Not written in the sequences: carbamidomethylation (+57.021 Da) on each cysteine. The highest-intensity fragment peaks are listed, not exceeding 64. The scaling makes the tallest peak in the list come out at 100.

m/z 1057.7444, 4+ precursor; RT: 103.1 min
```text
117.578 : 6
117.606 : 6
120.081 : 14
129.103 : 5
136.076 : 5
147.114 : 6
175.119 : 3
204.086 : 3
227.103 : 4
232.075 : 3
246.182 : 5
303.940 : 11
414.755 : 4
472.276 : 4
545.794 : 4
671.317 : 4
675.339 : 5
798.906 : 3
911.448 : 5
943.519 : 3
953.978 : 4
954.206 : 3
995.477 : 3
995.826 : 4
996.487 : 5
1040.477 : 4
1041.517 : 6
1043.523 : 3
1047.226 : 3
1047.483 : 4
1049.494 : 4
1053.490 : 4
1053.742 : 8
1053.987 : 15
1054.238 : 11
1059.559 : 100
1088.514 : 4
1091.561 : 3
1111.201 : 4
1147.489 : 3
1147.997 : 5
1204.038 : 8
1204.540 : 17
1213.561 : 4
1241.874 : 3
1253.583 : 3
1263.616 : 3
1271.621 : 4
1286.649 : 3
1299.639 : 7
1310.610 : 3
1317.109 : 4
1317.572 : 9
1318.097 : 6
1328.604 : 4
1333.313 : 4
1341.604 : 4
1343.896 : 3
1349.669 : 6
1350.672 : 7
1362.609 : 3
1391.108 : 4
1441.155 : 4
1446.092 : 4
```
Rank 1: ACADGGANHLYDLTEGERESFLPEFVSGDFDSIRPEVK (0.90)
Monoisotopic mass: 4226.9491 Da
Matched intensity: 37%
Bonds covered: 11 of 37
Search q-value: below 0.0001
Protein match: Thiamine pyrophosphokinase 1 (Tpk1, Q9R0M5)
Residues: 43-80
Measured neutral mass: 4226.948 Da
Order not shown by the fragments: A1-C2, A3-S20, P23-V26, S27-D29, S32-R34, P35-E36
Fragment annotation:
  120.081 immonium F
  129.103 y1-H2O
  136.076 immonium Y
  147.114 y1
  232.075 b2
  246.182 y2
  414.755 y7++
  472.276 y4
  545.794 y9++
  675.339 y12++
  911.448 y16++
  943.519 y8
  1041.517 y18++
  1053.490 precursor-NH3++++
  1053.742 precursor-NH3++++ 13C
  1053.987 precursor-NH3++++ 13C2
  1054.238 precursor-NH3++++ 13C3
  1147.489 b21++
  1147.997 b21++ 13C
  1204.038 b22++
  1204.540 b22++ 13C
  1349.669 y12
  1350.672 y12 13C

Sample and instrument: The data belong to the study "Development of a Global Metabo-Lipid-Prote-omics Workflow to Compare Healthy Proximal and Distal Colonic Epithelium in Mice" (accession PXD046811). The specimen is from Mus musculus. Conditions of this sample: genotype: wild type; health: healthy. The protein sample was treated with trypsin for digestion. Acquisition: HCD on Q Exactive HF-X.